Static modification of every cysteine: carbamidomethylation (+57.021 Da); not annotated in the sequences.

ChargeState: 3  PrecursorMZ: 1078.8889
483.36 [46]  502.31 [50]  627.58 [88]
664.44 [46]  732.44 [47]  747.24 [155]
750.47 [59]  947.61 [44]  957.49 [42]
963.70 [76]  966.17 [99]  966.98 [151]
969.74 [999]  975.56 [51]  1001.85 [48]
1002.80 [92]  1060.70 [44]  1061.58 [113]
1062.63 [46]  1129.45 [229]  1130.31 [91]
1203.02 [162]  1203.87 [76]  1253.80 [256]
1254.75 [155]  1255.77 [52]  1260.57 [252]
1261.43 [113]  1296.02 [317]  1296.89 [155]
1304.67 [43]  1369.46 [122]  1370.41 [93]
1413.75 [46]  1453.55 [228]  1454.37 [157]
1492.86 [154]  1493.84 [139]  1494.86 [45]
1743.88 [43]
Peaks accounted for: {"483.36": "y5", "1253.80": "y13", "627.58": "y13^2", "1492.86": "y16 +PAA", "966.17": "y21^2", "1001.85": "y22^2 +A", "1129.45": "y25^2 +TPG", "1203.02": "y26^2 +F", "1260.57": "y27^2 +D", "1296.02": "y28^2 +A", "1369.46": "y29^2 +F", "1453.55": "y31^2 +PA", "1304.67": "b13", "1061.58": "b10-H2O", "747.24": "y16^2 or y25-H2O^3", "1062.63": "b10-H2O+i", "1254.75": "y13+i", "1493.84": "y16+i"}
ID: ETVPAFADFTPGAPQAAAPAAPAPTPAHVPAAPK
Reliability: highly likely
PTMs: none; Precursor mass error: -1.9 ppm; Share of listed intensity explained: 51%; From protein: Acetyltransferase component of pyruvate dehydrogenase complex (CHLRE_09g386735v5, A0A2K3DCF4); Location: 261-294; Taxon: Chlamydomonas reinhardtii; Neutral mass: 3233.645 Da; Residues whose order the peaks leave open: E1-V3, P4-A5, T10-G12, P14-A18, P19-A21, P22-V29, P30-K34

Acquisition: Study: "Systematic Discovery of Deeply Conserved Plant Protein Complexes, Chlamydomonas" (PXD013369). The sample was taken from Chlamydomonas reinhardtii. For digestion, trypsin was used. Ion dissociation was performed by CID. Low-resolution MS/MS; allow 0.5 m/z on fragment masses.